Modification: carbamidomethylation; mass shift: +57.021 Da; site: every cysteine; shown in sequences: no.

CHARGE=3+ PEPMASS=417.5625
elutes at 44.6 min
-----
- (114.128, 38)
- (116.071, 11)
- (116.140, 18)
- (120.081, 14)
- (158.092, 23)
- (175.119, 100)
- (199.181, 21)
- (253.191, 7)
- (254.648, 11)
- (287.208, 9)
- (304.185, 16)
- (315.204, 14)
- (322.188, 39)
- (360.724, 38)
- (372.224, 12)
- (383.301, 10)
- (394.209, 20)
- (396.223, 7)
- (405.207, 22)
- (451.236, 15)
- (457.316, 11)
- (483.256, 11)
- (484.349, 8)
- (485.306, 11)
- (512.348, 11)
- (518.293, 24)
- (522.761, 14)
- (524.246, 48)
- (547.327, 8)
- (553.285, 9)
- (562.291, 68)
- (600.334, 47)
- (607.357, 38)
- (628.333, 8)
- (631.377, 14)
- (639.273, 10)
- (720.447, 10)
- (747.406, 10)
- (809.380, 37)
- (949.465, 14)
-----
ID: [Dimethyl]-VGTK[Dimethyl]GLDFSDR
Estimated probability: 0.90
Modifications: dimethylation on the N-terminus and dimethylation on K4
Molecular formula: C55H91N15O18
Calculated mass: 1249.6667 Da
Precursor error: -0.8 ppm
Intensity explained: 40%
Protein match: Dynactin subunit 2 (Dctn2, Q99KJ8)
Location: 62-72
Organism: Mus musculus
Measured neutral mass: 1249.666 Da
Fragment ions: 120.081 [Imm-F], 158.092 [y1-NH3], 175.119 [y1], 315.204 [int GTK[Dimethyl]], 372.224 [int GTK[Dimethyl]G], 483.256 [y8^2], 524.246 [y4], 553.285 [y10-H2O^2], 562.291 [y10^2], 639.273 [y5], 809.380 [y7]

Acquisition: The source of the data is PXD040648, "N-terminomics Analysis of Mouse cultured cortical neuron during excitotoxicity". Taxonomy: Mus musculus. Protease: trypsin. The spectra come from LTQ Orbitrap, and fragmentation was by HCD.